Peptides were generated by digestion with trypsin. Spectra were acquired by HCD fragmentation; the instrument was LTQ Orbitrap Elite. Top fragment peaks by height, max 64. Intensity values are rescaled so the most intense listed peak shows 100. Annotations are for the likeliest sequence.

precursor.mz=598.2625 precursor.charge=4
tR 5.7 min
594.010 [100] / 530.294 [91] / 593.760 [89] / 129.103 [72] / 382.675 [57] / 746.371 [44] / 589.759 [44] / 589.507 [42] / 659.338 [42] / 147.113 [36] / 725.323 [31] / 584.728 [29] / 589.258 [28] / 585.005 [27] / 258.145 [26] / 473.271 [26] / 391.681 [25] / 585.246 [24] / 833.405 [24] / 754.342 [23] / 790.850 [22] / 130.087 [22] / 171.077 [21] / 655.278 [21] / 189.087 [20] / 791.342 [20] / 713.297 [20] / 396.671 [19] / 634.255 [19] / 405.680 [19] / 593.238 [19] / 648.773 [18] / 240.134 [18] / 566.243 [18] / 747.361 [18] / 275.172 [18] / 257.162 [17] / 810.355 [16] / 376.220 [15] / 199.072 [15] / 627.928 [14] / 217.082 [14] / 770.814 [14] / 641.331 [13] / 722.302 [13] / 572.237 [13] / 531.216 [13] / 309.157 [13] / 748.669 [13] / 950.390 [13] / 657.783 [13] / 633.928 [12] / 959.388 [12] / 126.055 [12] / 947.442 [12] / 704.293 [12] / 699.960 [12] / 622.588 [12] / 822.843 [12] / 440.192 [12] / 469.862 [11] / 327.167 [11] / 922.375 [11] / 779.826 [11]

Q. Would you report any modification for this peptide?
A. Yes, the following: carbamidomethylation on C10.

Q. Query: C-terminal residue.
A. Lysine (K)

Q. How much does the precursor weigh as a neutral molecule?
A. M = (m/z − 1.00728) × 4 = 2389.021 Da.

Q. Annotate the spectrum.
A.
129.103  y1-H2O
130.087  y1-NH3
147.113  y1
189.087  a2
199.072  b2-H2O
217.082  b2
257.162  y2-H2O
258.145  y2-NH3
275.172  y2
309.157  int. PTQ-H2O
327.167  int. PTQ
376.220  y3
396.671  b8-H2O++
405.680  b8++
440.192  b9-H2O++
473.271  y4
530.294  y5
584.728  b11-H2O++
593.760  p-H2O++++
594.010  p-NH3++++
641.331  y6-H2O
648.773  b12-H2O++
655.278  b7-H2O
657.783  b12++
659.338  y6
713.297  b13-H2O++
722.302  b13++
725.323  y20+++
746.371  y7
754.342  y21+++
770.814  b14-NH3++
790.850  y14++
810.355  b8
822.843  b15++
833.405  y8
922.375  b17-NH3++
947.442  y9
950.390  b18-H2O++
959.388  b18++

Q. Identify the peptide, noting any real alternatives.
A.
  ESGDRAGHSC(cam)EKENSSEGPTQK | 0.99